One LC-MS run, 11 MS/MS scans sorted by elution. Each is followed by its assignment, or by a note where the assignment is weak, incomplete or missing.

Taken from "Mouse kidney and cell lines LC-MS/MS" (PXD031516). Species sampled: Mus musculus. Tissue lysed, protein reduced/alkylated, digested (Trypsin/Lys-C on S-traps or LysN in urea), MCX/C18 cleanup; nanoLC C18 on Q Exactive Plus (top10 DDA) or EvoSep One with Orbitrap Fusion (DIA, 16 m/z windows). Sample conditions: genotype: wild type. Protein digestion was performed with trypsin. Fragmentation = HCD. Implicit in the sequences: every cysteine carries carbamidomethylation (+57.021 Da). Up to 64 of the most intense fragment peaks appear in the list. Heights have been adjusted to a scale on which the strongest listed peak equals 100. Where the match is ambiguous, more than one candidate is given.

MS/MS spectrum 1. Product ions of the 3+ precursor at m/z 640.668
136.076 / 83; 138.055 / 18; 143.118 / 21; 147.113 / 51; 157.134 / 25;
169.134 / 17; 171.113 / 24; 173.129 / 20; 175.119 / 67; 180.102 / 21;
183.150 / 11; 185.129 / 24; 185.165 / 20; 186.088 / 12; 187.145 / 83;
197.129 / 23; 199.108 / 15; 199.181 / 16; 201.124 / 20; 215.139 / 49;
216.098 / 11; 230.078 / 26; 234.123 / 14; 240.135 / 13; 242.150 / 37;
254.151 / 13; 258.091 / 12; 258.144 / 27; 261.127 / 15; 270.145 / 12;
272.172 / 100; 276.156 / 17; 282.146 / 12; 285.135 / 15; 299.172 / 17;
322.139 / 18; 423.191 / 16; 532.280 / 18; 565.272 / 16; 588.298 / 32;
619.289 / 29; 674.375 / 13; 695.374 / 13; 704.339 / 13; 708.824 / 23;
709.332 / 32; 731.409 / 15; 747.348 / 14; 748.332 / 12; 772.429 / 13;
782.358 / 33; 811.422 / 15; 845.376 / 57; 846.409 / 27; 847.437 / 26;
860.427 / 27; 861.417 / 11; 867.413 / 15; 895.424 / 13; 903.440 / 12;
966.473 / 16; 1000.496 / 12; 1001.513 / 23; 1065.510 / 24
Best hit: QGLACGALSLHHIAVDEK as its M+1 isotope (fair)
Peak annotations:
y1	147.113
y2	276.156
y6	674.375
y13(2+)	695.374
b2	186.088
b3	299.172
y2-H2O	258.144
b3-NH3	282.146

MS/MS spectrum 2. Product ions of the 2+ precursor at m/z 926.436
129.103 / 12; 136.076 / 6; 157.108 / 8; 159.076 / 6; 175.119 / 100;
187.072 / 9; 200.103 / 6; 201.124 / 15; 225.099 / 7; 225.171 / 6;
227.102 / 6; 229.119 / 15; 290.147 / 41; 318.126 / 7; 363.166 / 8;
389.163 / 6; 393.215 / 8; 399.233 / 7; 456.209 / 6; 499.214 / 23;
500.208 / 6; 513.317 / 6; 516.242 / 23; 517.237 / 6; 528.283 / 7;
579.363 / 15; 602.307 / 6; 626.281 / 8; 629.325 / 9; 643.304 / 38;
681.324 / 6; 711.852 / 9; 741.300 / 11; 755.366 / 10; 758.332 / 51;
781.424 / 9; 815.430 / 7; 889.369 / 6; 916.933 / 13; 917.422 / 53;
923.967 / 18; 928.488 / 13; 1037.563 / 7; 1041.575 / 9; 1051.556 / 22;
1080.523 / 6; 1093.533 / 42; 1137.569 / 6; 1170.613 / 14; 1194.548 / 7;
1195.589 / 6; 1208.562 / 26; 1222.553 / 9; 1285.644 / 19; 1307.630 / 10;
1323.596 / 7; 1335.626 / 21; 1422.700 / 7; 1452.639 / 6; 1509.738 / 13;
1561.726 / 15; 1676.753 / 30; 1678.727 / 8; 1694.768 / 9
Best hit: RLEEDDMFSVLPEDR as its M+1 isotope (firm)
Calculated mass: 1849.8516 Da | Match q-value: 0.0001 | Species: Mus musculus
Peak annotations:
y1	175.119
y2	290.147
y4	516.242
y5	629.325
y7	815.430
y9	1093.533
y10	1208.562
y11	1323.596
y12	1452.639
y14	1694.768
b3	399.233
b4	528.283
b5	643.304
b6	758.332
b7	889.369
b10	1222.553
b11	1335.626
b13	1561.726
b14	1676.753
y1-H2O	157.108
y4-NH3	499.214
b5-NH3	626.281
b6-NH3	741.300
a10	1194.548
a11	1307.630
precursor-H2O(2+)	916.933
precursor-NH3(2+)	917.422
internal PE	227.102

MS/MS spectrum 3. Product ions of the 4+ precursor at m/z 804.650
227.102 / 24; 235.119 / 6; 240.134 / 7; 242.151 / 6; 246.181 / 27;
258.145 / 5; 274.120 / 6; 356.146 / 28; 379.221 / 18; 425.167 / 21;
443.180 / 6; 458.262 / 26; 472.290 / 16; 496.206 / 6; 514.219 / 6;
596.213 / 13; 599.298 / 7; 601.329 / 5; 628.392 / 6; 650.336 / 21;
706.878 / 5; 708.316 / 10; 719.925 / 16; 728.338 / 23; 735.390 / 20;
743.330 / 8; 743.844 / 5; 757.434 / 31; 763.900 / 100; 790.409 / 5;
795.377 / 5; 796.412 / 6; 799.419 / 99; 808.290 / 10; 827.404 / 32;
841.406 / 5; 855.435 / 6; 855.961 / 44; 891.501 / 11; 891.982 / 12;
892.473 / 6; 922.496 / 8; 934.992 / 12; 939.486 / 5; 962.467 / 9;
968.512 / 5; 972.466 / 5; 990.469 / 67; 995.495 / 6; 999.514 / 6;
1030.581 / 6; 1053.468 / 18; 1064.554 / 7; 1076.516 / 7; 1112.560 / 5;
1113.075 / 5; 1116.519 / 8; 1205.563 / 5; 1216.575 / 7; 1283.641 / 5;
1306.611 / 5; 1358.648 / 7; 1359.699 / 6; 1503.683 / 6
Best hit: VSFQHEVYPEESAIAGGLGQELDERPLSR as its M+2 isotope (firm)
Calculated mass: 3212.5738 Da | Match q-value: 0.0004 | Species: Mus musculus
Peak annotations:
y4	472.290
y5	628.392
y6	757.434
y6(2+)	379.221
y11(2+)	650.336
y12(2+)	706.878
y13(2+)	735.390
y14(2+)	763.900
y15(2+)	799.419
y16(2+)	855.961
y18(2+)	934.992
y19(2+)	999.514
y21(2+)	1112.560
y22(3+)	796.412
b5	599.298
b6	728.338
b7	827.404
b8	990.469
b10	1216.575
b13	1503.683
y7-NH3	855.435
y8-NH3	968.512
y15-H2O(2+)	790.409
b8-H2O	972.466
b12-NH3(2+)	708.316
b13-H2O(2+)	743.330
internal PE	227.102
internal IAG	242.151
internal PEE	356.146
internal PEES	443.180
internal PEESA	514.219

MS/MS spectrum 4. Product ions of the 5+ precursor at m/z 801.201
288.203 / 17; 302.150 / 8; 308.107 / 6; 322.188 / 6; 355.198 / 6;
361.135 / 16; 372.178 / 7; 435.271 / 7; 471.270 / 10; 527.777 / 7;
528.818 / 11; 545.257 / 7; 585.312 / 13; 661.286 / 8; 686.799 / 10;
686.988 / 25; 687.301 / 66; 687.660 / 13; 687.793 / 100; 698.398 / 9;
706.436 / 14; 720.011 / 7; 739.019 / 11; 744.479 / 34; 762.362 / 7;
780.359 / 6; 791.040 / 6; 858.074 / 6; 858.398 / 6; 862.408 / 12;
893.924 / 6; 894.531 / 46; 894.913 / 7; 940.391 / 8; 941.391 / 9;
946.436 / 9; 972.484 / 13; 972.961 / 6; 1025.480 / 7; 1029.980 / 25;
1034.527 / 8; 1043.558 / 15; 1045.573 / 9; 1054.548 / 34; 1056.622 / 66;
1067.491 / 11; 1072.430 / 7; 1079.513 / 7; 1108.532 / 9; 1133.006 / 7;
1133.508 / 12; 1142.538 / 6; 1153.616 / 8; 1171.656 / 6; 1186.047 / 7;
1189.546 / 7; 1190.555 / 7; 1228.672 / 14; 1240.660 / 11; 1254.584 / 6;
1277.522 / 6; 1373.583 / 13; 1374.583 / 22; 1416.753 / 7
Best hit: SSHNPMEHPIRPCSSILDVGSSVTAVSVCPVLNPAQR as its M+3 isotope (good)
Calculated mass: 3997.9561 Da | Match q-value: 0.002 | Species: Mus musculus
Peak annotations:
y4	471.270
y5	585.312
y6	698.398
y9	1054.548
y9(2+)	527.777
y10	1153.616
y11	1240.660
b18(2+)	1029.980
b18(3+)	686.988
b19(2+)	1079.513
b19(3+)	720.011
b20(3+)	739.019
b21-H2O(2+)	1142.538
b22-H2O(2+)	1186.047

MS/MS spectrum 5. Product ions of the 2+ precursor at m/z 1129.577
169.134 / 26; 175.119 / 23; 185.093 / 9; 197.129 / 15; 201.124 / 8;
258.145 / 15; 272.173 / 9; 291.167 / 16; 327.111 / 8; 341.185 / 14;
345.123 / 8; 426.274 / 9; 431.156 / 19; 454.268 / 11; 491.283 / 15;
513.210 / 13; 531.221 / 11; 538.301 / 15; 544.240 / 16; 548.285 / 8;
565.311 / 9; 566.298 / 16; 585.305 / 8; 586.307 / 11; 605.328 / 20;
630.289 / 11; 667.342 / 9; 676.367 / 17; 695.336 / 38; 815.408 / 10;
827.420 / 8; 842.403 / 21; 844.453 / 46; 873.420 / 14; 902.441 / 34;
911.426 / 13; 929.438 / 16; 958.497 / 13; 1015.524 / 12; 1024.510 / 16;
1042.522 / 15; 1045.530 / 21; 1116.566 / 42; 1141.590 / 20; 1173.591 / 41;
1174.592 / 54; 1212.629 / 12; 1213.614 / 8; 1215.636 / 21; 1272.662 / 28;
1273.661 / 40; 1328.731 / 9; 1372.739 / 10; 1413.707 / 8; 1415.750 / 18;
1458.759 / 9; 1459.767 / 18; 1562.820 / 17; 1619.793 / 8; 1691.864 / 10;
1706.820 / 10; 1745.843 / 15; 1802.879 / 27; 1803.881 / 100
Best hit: LDLSHEFSLVASNPAANSLGSK as its M+1 isotope (firm)
Calculated mass: 2256.1386 Da | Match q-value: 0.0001 | Species: Mus musculus
Peak annotations:
y3	291.167
y5	491.283
y6	605.328
y7	676.367
y9	844.453
y10	958.497
y11	1045.530
y12	1116.566
y13	1215.636
y14	1328.731
y15	1415.750
y16	1562.820
y17	1691.864
b5	566.298
b6	695.336
b7	842.403
b8	929.438
b9	1042.522
b10	1141.590
b11	1212.629
b13	1413.707
y9-NH3	827.420
b5-H2O	548.285
b8-H2O	911.426
b9-H2O	1024.510
a2	201.124
a5	538.301
a6	667.342
internal VAS	258.145

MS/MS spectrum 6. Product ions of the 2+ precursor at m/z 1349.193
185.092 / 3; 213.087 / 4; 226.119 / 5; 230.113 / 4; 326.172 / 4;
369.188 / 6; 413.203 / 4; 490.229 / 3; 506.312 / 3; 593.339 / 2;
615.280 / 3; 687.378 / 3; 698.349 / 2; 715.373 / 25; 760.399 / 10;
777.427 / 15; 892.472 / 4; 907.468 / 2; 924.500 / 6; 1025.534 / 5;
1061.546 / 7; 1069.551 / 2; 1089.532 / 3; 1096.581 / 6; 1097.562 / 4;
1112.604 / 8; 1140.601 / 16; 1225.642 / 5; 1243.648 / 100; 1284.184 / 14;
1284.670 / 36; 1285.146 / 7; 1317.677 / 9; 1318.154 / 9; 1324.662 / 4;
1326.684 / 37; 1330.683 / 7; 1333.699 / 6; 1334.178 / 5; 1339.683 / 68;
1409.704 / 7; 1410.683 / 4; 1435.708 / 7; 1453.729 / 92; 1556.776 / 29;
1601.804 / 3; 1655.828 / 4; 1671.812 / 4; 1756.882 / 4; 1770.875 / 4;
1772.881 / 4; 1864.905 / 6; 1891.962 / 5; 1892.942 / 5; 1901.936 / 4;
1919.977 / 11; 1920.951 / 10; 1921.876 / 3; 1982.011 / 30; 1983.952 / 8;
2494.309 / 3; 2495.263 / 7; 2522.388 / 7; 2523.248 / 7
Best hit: ETVTQRPGATVPTDFATFPSSAFLR as its M+1 isotope (firm)
Calculated mass: 2695.3606 Da | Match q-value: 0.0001 | Species: Mus musculus
Peak annotations:
y4	506.312
y5	593.339
y7	777.427
y8	924.500
y9	1025.534
y10	1096.581
y11	1243.648
y14	1556.776
y15	1655.828
y16	1756.882
y19	1982.011
y20(2+)	1069.551
y24(2+)	1284.184
b6	715.373
b11	1140.601
b14	1453.729
b16	1671.812
b17	1772.881
b18	1919.977
y7-NH3	760.399
y8-NH3	907.468
y11-H2O	1225.642
b2-H2O	213.087
b4-H2O	413.203
b6-NH3	698.349
b14-H2O	1435.708
b18-H2O	1901.936
a6	687.378
a11	1112.604
a18	1891.962
precursor-H2O(2+)	1339.683
internal PS	185.092
internal PGA	226.119
internal TQ	230.113
internal PSSAF	490.229

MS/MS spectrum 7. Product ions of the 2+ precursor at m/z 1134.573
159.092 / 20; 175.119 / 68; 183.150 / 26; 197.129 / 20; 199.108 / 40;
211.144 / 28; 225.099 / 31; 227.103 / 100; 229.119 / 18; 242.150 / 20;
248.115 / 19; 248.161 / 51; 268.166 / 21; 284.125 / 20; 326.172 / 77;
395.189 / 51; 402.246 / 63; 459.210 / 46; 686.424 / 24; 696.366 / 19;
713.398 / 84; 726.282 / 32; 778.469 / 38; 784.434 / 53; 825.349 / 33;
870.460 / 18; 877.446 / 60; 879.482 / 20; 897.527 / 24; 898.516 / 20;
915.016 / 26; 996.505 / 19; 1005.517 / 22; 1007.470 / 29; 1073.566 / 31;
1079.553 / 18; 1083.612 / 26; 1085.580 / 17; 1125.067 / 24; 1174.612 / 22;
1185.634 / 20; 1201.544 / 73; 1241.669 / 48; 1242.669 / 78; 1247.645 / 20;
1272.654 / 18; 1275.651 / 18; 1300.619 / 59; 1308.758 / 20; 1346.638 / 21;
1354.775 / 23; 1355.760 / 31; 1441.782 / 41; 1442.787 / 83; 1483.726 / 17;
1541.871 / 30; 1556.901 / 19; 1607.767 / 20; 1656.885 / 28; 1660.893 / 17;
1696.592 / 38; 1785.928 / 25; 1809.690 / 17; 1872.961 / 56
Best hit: AWHSEDVSLGTWLAPVDVQR as its M+2 isotope (firm)
Calculated mass: 2265.1178 Da | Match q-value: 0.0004 | Species: Mus musculus
Peak annotations:
y1	175.119
y3	402.246
y6	713.398
y7	784.434
y8	897.527
y9	1083.612
y11	1241.669
y13	1441.782
b3	395.189
b6	726.282
b7	825.349
y6-NH3	696.366
y18-NH3(2+)	996.505
b9-H2O	1007.470
precursor-NH3(2+)	1125.067
internal APV	268.166
Imm-W	159.092
y11 isotope	1242.669
y13 isotope	1442.787

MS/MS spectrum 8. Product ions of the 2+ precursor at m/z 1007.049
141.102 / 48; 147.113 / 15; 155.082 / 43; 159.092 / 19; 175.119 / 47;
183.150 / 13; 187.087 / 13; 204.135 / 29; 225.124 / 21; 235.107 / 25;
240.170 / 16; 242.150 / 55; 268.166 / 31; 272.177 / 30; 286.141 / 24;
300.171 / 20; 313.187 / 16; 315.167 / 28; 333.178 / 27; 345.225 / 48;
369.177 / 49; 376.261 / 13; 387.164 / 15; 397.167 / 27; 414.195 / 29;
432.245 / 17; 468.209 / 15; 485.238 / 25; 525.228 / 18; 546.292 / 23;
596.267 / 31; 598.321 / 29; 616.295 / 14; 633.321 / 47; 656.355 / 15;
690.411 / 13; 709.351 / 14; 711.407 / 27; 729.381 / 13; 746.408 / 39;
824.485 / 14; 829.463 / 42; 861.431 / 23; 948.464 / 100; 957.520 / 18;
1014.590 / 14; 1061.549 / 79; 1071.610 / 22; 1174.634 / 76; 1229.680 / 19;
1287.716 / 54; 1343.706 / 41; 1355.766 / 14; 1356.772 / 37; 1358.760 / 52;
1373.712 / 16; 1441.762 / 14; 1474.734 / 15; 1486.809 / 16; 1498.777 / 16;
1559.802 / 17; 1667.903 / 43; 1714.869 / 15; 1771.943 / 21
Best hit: LQN(+0.98)GLQALLISDLSNVEGK (good)
Calculated mass: 2012.0790 Da | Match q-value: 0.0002 | Species: Mus musculus
Peak annotations:
y1	147.113
y2	204.135
y3	333.178
y4	432.245
y5	546.292
y6	633.321
y7	746.408
y8	861.431
y9	948.464
y10	1061.549
y11	1174.634
y12	1287.716
y13	1358.760
y14	1486.809
y17	1771.943
b2	242.150
b4	414.195
y3-H2O	315.167
y6-NH3	616.295
y7-NH3	729.381
b2-NH3	225.124
b7-NH3	709.351
internal N(+0.98)GL	286.141
internal LQA	313.187

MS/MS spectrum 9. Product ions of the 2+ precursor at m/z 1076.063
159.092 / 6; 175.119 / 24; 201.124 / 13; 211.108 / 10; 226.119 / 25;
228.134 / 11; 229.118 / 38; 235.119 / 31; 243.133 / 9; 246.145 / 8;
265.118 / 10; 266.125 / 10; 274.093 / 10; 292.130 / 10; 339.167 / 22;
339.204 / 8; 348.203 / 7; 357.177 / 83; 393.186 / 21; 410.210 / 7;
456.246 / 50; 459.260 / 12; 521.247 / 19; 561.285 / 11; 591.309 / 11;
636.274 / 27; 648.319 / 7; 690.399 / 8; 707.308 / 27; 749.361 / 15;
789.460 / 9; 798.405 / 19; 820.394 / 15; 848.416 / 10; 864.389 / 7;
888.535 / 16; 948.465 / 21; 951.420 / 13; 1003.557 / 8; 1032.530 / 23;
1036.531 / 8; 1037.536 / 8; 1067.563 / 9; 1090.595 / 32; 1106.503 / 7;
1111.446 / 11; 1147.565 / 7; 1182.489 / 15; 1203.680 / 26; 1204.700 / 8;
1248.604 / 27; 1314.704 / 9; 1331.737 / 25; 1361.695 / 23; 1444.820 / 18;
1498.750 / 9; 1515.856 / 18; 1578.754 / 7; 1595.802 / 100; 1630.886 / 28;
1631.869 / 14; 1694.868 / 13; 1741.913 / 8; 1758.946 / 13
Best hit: (+27.99)-VQHQDALQISDVVMASLLR (fair)
Peak annotations:
y1	175.119
y6	690.399
y7	789.460
y8	888.535
y9	1003.557
y10	1090.595
y11	1203.680
y12	1331.737
y13	1444.820
y14	1515.856
y15	1630.886
y16	1758.946
b3	393.186
b4	521.247
b5	636.274
b6	707.308
b7	820.394
y12-NH3	1314.704
y16-NH3	1741.913
a2	228.134

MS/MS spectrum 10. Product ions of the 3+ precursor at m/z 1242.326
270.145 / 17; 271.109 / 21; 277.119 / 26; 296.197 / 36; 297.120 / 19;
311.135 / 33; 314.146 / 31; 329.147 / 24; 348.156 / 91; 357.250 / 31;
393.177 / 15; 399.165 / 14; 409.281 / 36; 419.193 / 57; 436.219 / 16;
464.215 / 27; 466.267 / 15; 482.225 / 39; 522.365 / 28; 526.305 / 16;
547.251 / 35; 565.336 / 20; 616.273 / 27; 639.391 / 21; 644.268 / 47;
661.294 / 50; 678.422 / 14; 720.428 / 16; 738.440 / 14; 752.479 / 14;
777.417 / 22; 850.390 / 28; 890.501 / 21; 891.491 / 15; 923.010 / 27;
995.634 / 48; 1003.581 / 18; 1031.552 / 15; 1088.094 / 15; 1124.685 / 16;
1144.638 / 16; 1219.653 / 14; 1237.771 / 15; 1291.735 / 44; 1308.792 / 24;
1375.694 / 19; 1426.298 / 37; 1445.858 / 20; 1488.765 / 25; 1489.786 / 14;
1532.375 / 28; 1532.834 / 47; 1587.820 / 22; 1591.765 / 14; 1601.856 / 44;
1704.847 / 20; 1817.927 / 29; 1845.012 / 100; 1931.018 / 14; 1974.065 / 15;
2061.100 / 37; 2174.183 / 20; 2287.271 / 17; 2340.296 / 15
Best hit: AFEAQNPDPTAPVVLLSEPACAHALEPLAMLLLPK as its M+1 isotope (firm)
Calculated mass: 3722.9416 Da | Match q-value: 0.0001 | Species: Mus musculus
Peak annotations:
y3	357.250
y9	995.634
y10	1124.685
y11	1237.771
y12	1308.792
y13	1445.858
y17	1845.012
y17(2+)	923.010
y18	1974.065
y19	2061.100
y20	2174.183
y21	2287.271
y24(2+)	1291.735
y27(2+)	1426.298
b3	348.156
b4	419.193
b5	547.251
b6	661.294
b6-NH3	644.268
internal PTA	270.145
internal FE	277.119
internal PVV	296.197
internal EAQ-H2O	311.135
internal AQN	314.146
internal EAQ	329.147
internal PVVL	409.281
internal PTAPV	466.267
internal PDPTA	482.225
internal PVVLL	522.365
internal PLAML	526.305
internal PTAPVV	565.336
internal PLAMLL	639.391

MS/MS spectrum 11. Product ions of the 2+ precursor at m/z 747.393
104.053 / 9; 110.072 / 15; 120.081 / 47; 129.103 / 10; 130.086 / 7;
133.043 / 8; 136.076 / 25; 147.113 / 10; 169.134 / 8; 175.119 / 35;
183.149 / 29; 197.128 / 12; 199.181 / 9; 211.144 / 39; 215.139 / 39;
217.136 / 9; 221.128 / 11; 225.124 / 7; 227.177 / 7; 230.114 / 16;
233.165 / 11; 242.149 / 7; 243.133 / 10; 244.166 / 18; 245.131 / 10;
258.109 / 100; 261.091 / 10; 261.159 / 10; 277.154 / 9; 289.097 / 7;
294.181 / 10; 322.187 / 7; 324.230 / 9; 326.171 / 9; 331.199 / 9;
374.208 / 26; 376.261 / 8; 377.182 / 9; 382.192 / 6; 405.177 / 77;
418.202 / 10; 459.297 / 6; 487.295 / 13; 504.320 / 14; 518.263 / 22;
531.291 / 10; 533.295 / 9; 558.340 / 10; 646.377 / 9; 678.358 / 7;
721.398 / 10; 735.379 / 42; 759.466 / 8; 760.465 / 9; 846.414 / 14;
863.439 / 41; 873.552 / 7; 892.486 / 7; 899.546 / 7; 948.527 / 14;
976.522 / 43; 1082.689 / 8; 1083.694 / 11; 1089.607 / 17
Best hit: (+27.99)-TGAFLLQGFIQDR (good)
Calculated mass: 1492.7674 Da | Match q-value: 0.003
Peak annotations:
y1	175.119
y3	418.202
y4	531.291
y5	678.358
y6	735.379
y7	863.439
y8	976.522
y9	1089.607
b3	258.109
b4	405.177
b5	518.263
y7-NH3	846.414
a3	230.114
a4	377.182
internal LL-CO	199.181
internal LL	227.177
internal FL-CO	233.165
internal LQ	242.149
internal FL	261.159
Imm-F	120.081